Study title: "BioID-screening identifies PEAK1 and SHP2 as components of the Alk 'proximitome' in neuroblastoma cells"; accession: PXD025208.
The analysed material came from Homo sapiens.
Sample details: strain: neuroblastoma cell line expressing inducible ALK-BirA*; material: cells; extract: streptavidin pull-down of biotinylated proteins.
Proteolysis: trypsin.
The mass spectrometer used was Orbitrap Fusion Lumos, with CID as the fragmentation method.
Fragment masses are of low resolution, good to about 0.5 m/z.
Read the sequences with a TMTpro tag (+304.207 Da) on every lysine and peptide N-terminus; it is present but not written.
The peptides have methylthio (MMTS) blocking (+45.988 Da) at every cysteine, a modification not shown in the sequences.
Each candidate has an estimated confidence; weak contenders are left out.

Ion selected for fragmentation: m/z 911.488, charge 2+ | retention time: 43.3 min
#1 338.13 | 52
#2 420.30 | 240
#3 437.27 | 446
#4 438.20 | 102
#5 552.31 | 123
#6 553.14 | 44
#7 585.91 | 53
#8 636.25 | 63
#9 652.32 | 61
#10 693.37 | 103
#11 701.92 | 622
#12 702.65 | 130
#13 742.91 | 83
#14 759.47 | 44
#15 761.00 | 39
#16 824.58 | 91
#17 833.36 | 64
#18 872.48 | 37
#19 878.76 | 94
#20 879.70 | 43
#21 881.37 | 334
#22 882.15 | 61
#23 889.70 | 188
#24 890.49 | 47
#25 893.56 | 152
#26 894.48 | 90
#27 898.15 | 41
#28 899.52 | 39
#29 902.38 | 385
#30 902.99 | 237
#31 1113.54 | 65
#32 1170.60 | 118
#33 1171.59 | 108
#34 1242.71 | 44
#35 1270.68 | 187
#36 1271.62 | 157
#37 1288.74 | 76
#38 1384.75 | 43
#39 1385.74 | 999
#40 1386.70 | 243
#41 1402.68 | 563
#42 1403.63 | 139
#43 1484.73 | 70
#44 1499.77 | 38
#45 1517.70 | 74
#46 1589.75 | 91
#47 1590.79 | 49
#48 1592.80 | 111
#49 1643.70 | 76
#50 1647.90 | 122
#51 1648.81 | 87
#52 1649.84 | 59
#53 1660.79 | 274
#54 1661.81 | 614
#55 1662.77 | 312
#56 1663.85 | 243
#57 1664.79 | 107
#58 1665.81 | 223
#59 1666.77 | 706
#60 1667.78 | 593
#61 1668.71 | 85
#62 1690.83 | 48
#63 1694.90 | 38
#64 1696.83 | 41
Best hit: DMTGKEDVYR - 99%
Mods: only the fixed ones | Molecular formula: C66[13C]14H130N16[15N]4O25S | Theoretical neutral mass: 1820.9588 Da | Backbone bonds with an ion: 7 of 9 | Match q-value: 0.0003 | From protein: Coatomer subunit gamma-2 (COPG2, Q9UBF2) | Position in protein: 112-121 | Species: Homo sapiens | Neutral mass: 1820.961 Da | Order taken from the database: M2-T3, K5-E6
Annotated peaks: y2 at 338.13; y3 at 437.27; y4 at 552.31; y6 at 1113.54; y7 at 1170.60; y7++ at 585.91; y9 at 1402.68; y9++ at 701.92; b1 at 420.30; b3 at 652.32; b6 at 1270.68; b7 at 1385.74; b8 at 1484.73; b8++ at 742.91; b9 at 1647.90; b9++ at 824.58; y9-H2O at 1384.75; a6 at 1242.71; p-H2O++ at 902.38; y3 isotope at 438.20; y4 isotope at 553.14; y7 isotope at 1171.59; b7 isotope at 1386.70; y9 isotope at 1403.63; b9 isotope at 1648.81